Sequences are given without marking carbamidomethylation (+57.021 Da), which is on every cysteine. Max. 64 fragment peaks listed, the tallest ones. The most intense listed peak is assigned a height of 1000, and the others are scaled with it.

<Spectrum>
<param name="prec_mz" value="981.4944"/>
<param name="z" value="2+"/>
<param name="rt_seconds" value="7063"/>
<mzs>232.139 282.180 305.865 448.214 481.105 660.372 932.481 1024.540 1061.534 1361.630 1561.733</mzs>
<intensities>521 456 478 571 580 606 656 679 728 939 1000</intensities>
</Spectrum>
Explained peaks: y2 at 232.139, b3-H2O at 282.180, y4 at 448.214, y6 at 660.372, y9 at 932.481, y10 at 1061.534, y13 at 1361.630, y15 at 1561.733
Putative IDs:
#1 ISVTSLDNAEQGSLVSEGR (0.90)
Formula: C80H136N24O33
Precursor error: +2.1 ppm
Explained intensity: 76%
Cleavages seen: 7 of 18
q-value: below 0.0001
Source protein: Filamentous haemagglutinin FhaB/tRNA nuclease CdiA-like TPS domain-containing protein (PA2462, Q9I120)
Organism: Pseudomonas aeruginosa
Neutral mass: 1960.974 Da
Order not fixed by the main ion series: I1-T4, S5-L6, D7-A9, Q11-S13, L14-V15, S16-E17, G18-R19

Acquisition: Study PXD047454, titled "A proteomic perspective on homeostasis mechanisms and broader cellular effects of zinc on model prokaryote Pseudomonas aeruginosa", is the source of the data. Source organism: Pseudomonas aeruginosa PAO1. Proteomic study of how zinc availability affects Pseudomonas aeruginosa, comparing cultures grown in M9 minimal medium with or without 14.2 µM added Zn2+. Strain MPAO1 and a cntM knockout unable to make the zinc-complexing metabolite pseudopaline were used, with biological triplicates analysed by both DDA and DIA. The sample: material: cells; medium: M9 minimal medium; time: 16 h (mid-log phase). Protease: trypsin. For these measurements the instrument was Q Exactive.